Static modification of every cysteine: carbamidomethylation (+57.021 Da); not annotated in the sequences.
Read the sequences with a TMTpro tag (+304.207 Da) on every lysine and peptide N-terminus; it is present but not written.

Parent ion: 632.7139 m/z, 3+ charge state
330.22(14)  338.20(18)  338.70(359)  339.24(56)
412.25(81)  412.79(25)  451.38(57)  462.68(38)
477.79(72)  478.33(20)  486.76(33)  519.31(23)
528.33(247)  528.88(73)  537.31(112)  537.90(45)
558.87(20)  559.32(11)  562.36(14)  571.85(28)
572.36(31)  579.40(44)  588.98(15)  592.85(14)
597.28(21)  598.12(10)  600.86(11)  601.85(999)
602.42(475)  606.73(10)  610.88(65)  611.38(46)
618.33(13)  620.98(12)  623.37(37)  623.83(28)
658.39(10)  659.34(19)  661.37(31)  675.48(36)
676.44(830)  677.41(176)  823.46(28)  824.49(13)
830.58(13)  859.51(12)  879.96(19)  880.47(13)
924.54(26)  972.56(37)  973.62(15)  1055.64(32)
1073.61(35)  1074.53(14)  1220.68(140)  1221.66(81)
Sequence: VAWPTITFPQK
Assignment confidence: 99%
Modified residues: only the fixed ones
Molecular formula: C79[13C]14H144N16[15N]4O21
Calculated mass: 1895.1166 Da
Share of listed intensity explained: 76%
Bonds covered: 7 of 10
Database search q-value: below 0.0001
Protein: Pyrrolo-quinoline quinone repeat domain-containing protein (KY5_3346c, A0A291QA89)
Residues: 245-255
Observed mass: 1895.120 Da
Peak assignments: 338.70 is y3^2, 412.25 is y4^2, 451.38 is y1, 462.68 is y5^2, 477.79 is b6-H2O^2, 486.76 is b6^2, 519.31 is y6^2, 528.33 is b7-H2O^2, 537.31 is b7^2, 579.40 is y2, 601.85 is b8-H2O^2, 610.88 is b8^2, 661.37 is b3, 676.44 is y3, 677.41 is y3+i, 823.46 is y4, 824.49 is y4+i, 859.51 is b5, 924.54 is y5, 972.56 is b6, 973.62 is b6+i, 1055.64 is b7-H2O, 1073.61 is b7, 1074.53 is b7+i, 1220.68 is b8, 1221.66 is b8+i

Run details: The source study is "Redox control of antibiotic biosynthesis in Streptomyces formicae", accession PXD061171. The sample was obtained from Streptomyces formicae. Peptides were produced with trypsin as the protease. Fragment spectra were generated by CID and measured on Orbitrap Eclipse. The fragment scans are low resolution (about ±0.5 m/z).